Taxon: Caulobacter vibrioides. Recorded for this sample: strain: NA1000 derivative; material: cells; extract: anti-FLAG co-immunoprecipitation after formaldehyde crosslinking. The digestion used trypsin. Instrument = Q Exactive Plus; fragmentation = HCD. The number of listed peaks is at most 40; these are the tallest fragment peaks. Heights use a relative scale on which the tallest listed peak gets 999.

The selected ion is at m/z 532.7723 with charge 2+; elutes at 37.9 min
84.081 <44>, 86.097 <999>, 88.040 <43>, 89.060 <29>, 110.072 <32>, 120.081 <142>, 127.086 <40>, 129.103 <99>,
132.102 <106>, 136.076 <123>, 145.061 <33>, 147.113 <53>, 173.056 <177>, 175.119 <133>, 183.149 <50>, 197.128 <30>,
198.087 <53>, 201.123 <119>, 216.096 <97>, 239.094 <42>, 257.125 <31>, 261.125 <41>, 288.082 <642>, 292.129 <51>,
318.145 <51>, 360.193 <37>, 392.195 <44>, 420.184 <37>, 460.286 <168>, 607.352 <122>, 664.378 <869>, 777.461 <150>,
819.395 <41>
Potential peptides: {"DGDIGFSVVR": "99%"}
Mods: none
Chemical formula: C46H73N13O16
Error: +0.2 ppm
Share of listed intensity explained: 75%
Bond coverage: 6 of 9
Source protein: 4-hydroxy-tetrahydrodipicolinate reductase (dapB, Q9A2L1)
Residues: 188-197
Protein's organism: Caulobacter vibrioides
What each peak is: 86.097 [Imm-L/I]; 664.378 [y6]; 288.082 [b3]; 173.056 [b2]; 460.286 [y4]; 777.461 [y7]; 120.081 [Imm-F]; 175.119 [y1]; 607.352 [y5]; 292.129 [int GFS]; 88.040 [a1]; 145.061 [a2]